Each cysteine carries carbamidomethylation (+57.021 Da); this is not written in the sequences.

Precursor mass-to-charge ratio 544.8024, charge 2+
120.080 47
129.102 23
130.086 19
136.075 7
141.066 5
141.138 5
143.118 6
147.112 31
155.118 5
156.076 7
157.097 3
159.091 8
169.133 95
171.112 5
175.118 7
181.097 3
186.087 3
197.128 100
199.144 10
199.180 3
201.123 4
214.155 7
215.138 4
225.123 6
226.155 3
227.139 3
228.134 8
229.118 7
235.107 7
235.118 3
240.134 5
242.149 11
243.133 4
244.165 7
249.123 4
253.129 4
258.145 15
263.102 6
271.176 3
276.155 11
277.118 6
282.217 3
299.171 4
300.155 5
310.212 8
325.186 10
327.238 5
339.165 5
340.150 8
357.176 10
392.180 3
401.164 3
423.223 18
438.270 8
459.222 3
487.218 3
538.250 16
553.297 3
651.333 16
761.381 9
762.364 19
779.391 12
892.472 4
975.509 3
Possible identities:
1) [Delta:H(2)C(2)]-LGIQLDFEK (confidence 0.85)
2) another sequence or form (confidence 0.15)
Calculated monoisotopic mass: 1087.5914 Da; Error: -1.0 ppm; Matched intensity: 76%; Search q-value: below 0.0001; Protein match: Structural maintenance of chromosomes protein 1A (SMC1A, Q14683); Position in protein: 817-825
Interpreted peaks:
120.080 47 imm(F)
129.102 23 y1-H2O
130.086 19 y1-NH3
136.075 7 unassigned
141.066 5 unassigned
141.138 5 unassigned
143.118 6 GI-CO internal
147.112 31 y1
155.118 5 unassigned
156.076 7 unassigned
157.097 3 unassigned
159.091 8 unassigned
169.133 95 a2
171.112 5 GI internal
175.118 7 unassigned
181.097 3 unassigned
186.087 3 unassigned
197.128 100 b2
199.144 10 unassigned
199.180 3 unassigned
201.123 4 LD-CO internal
214.155 7 IQ-CO internal
215.138 4 unassigned
225.123 6 unassigned
226.155 3 unassigned
227.139 3 unassigned
228.134 8 unassigned
229.118 7 LD internal
235.107 7 DF-CO internal
235.118 3 unassigned
240.134 5 unassigned
242.149 11 IQ internal
243.133 4 unassigned
244.165 7 unassigned
249.123 4 FE-CO internal
253.129 4 unassigned
258.145 15 y2-H2O
263.102 6 DF internal
271.176 3 unassigned
276.155 11 y2
277.118 6 FE internal
282.217 3 a3
299.171 4 GIQ internal
300.155 5 unassigned
310.212 8 b3
325.186 10 unassigned
327.238 5 unassigned
339.165 5 unassigned
340.150 8 unassigned
357.176 10 QLD internal
392.180 3 unassigned
401.164 3 unassigned
423.223 18 y3
438.270 8 b4
459.222 3 unassigned
487.218 3 unassigned
538.250 16 y4
553.297 3 unassigned
651.333 16 y5
761.381 9 y6-H2O
762.364 19 y6-NH3
779.391 12 y6
892.472 4 y7
975.509 3 unassigned

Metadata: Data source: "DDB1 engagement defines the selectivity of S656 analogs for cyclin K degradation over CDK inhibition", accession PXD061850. Biological source: Homo sapiens. The study characterises S656, a molecular glue degrader that drives CRL4-dependent degradation of cyclin K, found in a phenotypic screen of primary acute myeloid leukemia specimens. Whole-proteome mass spectrometry compared OCI-AML5 cells treated for 5 hours with 8 µM S656 or DMSO vehicle in biological triplicate. Sample details: strain: OCI-AML5; material: cells. The proteins were cleaved with trypsin. Measured on Q Exactive HF (HCD).